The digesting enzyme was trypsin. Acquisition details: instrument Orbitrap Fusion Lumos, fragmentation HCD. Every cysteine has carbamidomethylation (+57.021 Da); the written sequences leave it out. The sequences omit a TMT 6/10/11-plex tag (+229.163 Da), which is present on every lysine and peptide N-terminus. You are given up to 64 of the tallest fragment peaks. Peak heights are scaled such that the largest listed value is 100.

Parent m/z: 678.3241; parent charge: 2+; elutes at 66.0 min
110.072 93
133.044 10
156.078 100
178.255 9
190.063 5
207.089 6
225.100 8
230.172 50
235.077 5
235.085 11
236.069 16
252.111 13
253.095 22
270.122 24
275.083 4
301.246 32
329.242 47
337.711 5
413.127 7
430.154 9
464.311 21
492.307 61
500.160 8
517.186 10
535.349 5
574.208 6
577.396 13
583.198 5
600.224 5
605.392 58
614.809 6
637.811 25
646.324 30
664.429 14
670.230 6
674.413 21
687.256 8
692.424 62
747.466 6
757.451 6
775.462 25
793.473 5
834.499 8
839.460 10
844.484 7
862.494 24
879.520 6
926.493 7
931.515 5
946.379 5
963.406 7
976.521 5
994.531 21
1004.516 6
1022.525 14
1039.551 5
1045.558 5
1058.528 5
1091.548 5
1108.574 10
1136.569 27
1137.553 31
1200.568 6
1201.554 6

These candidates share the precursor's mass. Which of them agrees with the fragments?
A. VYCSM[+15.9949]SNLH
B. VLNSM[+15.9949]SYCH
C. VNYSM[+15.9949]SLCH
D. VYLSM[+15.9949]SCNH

D, i.e. VYLSM[+15.9949]SCNH.

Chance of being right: 0.99
Interpreted peaks:
y1	156.08
Imm-H	110.07
b4	692.42
b2	492.31
b3	605.39
cleaved tag	230.17
b1	329.24
a1	301.25
p-CH4SO++	646.32
b8-CH4SO	1136.57
b5-CH4SO	775.46
y2	270.12
b6-CH4SO	862.49
y2-NH3	253.10
a2	464.31
b4-H2O	674.41
a4	664.43
b7-CH4SO	1022.53
y2-H2O	252.11
a3	577.40
Imm-C(cam)	133.04
y4	517.19
b5	839.46
y3	430.15
y6-CH4SO	687.26
y4-NH3	500.16
y3-NH3	413.13
b6	926.49
y8-CH4SO	963.41
b8	1200.57
y5-CH4SO	600.22
int. SM[+15.9949]	235.08
int. CN	275.08